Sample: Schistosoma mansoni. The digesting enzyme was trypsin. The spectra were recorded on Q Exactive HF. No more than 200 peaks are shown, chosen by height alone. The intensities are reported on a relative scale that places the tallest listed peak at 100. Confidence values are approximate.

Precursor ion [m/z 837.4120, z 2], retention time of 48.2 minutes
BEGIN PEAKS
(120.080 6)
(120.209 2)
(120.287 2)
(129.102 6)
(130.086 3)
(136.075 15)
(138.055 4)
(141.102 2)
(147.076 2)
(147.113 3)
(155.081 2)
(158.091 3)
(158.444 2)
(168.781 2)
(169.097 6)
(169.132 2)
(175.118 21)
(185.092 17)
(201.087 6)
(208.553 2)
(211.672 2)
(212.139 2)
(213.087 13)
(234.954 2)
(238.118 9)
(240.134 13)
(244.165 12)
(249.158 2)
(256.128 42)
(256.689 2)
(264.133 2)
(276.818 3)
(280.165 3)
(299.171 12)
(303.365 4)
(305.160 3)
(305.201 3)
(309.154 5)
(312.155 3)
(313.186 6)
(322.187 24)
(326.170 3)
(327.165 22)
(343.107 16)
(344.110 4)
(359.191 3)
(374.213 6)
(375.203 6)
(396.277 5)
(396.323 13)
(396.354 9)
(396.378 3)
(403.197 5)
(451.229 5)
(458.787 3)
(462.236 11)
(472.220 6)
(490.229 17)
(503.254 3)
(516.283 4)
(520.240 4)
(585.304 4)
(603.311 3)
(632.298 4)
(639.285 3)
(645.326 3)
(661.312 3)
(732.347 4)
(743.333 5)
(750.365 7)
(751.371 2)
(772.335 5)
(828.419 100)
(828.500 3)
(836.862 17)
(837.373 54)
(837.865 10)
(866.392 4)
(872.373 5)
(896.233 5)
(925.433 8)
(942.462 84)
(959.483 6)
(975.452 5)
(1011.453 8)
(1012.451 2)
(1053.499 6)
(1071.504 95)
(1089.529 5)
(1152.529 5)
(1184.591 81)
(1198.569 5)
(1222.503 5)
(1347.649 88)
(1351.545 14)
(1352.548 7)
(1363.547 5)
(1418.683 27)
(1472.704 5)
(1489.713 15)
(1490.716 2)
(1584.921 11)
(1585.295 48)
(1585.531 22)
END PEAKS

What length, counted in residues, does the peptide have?
It contains 15 residues.

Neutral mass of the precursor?
Applying (m/z − 1.00728) × 2 yields 1672.809 Da.

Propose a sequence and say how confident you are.
SPAAYLENPVEEQAR
Confidence: 0.99

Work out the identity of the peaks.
[(136.075, "Imm-Y"), (141.102, "int(PA-CO)"), (158.091, "y1-NH3"), (169.097, "int(PA)"), (175.118, "y1"), (185.092, "b2"), (238.118, "b3-H2O"), (240.134, "int(PAA)"), (256.128, "b3"), (299.171, "a4"), (309.154, "b4-H2O"), (326.170, "int(PVE)"), (327.165, "b4"), (374.213, "y3"), (403.197, "int(PAAY)"), (462.236, "a5"), (472.220, "b5-H2O"), (490.229, "b5"), (503.254, "y4"), (516.283, "int(PAAYL)"), (520.240, "int(YLEN)"), (585.304, "b6-H2O"), (603.311, "b6"), (632.298, "y5"), (645.326, "int(PAAYLE)"), (732.347, "b7"), (828.419, "y7"), (925.433, "b9-H2O"), (942.462, "y8"), (1053.499, "y9-H2O"), (1071.504, "y9"), (1184.591, "y10"), (1347.649, "y11"), (1418.683, "y12"), (1472.704, "y13-NH3"), (1489.713, "y13"), (1490.716, "y13 M+1")]

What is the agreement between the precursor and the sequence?
The calculated m/z comes out at 837.4101, for an error of +2.3 ppm.

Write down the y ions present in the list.
y1, y3, y4, y5, y7, y8, y9, y10, y11, y12 and y13.